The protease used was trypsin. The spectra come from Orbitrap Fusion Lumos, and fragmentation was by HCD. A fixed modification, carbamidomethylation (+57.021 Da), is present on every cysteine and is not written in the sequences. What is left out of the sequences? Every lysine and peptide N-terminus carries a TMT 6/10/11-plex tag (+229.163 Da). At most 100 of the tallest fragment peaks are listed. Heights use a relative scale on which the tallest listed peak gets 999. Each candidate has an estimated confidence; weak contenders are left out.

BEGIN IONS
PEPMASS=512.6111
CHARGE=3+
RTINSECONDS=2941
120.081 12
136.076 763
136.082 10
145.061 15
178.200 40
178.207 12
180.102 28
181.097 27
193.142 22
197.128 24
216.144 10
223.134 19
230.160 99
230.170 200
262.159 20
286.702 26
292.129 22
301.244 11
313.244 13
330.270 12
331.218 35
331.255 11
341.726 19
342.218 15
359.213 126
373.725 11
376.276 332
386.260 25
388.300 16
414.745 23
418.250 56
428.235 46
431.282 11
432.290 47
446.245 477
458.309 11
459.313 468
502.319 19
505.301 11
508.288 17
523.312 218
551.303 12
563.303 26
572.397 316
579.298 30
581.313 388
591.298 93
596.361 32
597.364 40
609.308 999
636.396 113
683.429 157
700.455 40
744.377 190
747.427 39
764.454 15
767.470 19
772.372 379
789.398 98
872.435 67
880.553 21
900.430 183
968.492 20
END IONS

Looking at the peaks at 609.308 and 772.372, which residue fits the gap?
Subtraction gives 163.064, which matches the residue mass of tyrosine (Y) (163.063).

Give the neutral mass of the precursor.
The calculation (m/z − 1.00728) × 3 returns 1534.811 Da.

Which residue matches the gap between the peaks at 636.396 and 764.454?
It works out to 128.058, which fits glutamine (Q) (residue mass 128.059).

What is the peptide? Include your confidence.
{"ESYYQLM(ox)K": "99%"}

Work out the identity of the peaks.
y1 at 376.276; y2 at 523.312; y2^2 at 262.159; y3 at 636.396; y4 at 764.454; b1 at 359.213; b2 at 446.245; b3 at 609.308; b4 at 772.372; b5 at 900.430; y2-CH4SO at 459.313; y2-H2O at 505.301; y2-CH4SO^2 at 230.160; y3-CH4SO at 572.397; y4-CH4SO at 700.455; y4-NH3 at 747.427; b2-H2O at 428.235; b3-H2O at 591.298; a1 at 331.218; a2 at 418.250; a3 at 581.313; a4 at 744.377; a5 at 872.435; int. YQ at 292.129; imm Y at 136.076; cleaved tag at 230.170

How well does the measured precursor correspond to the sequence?
We calculate m/z 512.6108, so the error is +0.5 ppm.

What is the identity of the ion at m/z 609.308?
The peak at m/z 609.308 is the ion b3, which here means the first 3 residues (ESY), charge 1+.

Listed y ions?
y1, y2, y3 and y4.